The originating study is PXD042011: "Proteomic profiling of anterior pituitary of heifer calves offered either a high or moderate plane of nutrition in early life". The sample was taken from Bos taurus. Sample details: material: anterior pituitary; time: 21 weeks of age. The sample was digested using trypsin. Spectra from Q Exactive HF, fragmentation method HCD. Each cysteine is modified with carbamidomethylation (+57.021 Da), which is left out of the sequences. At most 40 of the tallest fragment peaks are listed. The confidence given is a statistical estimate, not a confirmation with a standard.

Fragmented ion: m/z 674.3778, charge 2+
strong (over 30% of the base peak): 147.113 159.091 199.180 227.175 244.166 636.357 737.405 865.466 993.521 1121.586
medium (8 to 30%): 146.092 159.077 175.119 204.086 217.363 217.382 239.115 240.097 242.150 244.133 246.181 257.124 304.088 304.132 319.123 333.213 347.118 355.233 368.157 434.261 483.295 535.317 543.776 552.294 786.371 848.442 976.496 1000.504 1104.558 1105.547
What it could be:
* LLQQQTTTTSVK | 99%
Mass error: +0.4 ppm
Intensity explained: 65%
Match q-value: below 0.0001
Source protein: KRT4 protein (KRT4, A4IFP2)
Organism: Bos taurus
Neutral mass: 1346.741 Da
Order not shown by the fragments: none
Labelled peaks:
| m/z | ion |
|---|---|
| 147.113 | y1 |
| 199.180 | a2 |
| 227.175 | b2 |
| 242.150 | int. LQ |
| 246.181 | y2 |
| 257.124 | int. QQ |
| 333.213 | y3 |
| 355.233 | b3 |
| 434.261 | y4 |
| 483.295 | b4 |
| 552.294 | y10-H2O^2 |
| 636.357 | y6 |
| 737.405 | y7 |
| 848.442 | y8-NH3 |
| 865.466 | y8 |
| 976.496 | y9-NH3 |
| 993.521 | y9 |
| 1104.558 | y10-NH3 |
| 1121.586 | y10 |